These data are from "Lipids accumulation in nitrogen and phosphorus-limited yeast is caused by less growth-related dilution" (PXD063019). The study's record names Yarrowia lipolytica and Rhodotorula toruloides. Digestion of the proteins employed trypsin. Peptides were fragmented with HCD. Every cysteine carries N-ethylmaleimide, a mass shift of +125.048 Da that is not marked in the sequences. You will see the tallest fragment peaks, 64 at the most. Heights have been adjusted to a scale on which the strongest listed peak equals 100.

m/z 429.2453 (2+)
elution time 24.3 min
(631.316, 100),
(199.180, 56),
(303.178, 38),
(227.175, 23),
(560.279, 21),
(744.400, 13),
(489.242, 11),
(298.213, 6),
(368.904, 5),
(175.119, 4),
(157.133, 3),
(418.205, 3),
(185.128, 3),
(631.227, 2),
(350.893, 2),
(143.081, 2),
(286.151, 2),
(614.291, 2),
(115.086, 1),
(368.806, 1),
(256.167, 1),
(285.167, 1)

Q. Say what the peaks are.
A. int AA-CO (115.086) | int AA (143.081) | int LA-CO (157.133) | y1 (175.119) | int LA (185.128) | a2 (199.180) | b2 (227.175) | int LAA (256.167) | y2-H2O (285.167) | y2-NH3 (286.151) | b3 (298.213) | y2 (303.178) | y3 (418.205) | y4 (489.242) | y5 (560.279) | y6-NH3 (614.291) | y6 (631.316) | y7 (744.400)

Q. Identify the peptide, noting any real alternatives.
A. LLAAADQR 99%

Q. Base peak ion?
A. The peak at m/z 631.316 belongs to y6, i.e. the last 6 residues (AAADQR), charge 1+.